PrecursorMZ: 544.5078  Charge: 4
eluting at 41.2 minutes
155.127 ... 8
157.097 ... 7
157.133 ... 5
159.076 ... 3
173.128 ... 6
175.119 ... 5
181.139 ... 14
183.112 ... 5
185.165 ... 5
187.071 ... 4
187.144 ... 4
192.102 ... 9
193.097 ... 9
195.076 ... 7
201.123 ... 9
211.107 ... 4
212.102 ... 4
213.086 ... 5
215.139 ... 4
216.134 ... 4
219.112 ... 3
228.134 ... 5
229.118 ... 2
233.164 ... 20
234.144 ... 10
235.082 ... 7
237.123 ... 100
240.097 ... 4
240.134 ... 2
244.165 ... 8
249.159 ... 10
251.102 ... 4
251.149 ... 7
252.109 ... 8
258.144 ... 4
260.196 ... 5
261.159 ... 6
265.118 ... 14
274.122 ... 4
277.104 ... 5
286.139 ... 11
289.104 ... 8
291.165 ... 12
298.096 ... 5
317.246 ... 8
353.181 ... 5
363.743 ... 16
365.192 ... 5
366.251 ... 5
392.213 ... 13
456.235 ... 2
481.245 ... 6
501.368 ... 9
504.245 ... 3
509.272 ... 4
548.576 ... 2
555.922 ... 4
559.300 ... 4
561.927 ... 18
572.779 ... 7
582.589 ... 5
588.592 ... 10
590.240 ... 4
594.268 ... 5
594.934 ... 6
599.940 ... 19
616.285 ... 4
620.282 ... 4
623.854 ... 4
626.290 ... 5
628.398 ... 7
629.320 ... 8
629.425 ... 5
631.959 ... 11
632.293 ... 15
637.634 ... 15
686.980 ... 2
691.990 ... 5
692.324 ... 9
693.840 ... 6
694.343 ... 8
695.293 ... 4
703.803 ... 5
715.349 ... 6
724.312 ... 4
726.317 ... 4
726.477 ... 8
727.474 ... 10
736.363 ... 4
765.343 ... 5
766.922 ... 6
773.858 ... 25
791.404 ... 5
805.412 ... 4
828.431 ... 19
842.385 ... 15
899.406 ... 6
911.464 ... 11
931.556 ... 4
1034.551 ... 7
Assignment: TYLNHC(+57.02)ELHRDAC(+57.02)LTGSK, 0.99
Explained intensity: 38%; Protein's organism: Homo sapiens; Measured neutral mass: 2174.002 Da
Fragment ions: 234.14: y2, 291.17: y3, 392.21: y4, 736.36: y7, 504.25: y9++, 572.78: y10++, 629.32: y11++, 693.84: y12++, 773.86: y13++, 842.39: y14++, 561.93: y14+++, 899.41: y15++, 599.94: y15+++, 637.63: y16+++, 691.99: y17+++, 265.12: b2, 216.13: y2-H2O, 765.34: y13-NH3++, 237.12: a2, 365.19: int(LNH), 692.32: y17+++ M+1, 694.34: y12++ M+1

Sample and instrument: The analysed material came from Homo sapiens. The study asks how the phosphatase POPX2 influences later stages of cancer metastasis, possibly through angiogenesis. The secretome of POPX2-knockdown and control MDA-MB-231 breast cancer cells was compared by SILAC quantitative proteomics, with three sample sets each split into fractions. Enzymatic digestion was performed using trypsin. Peptide fragmentation: HCD.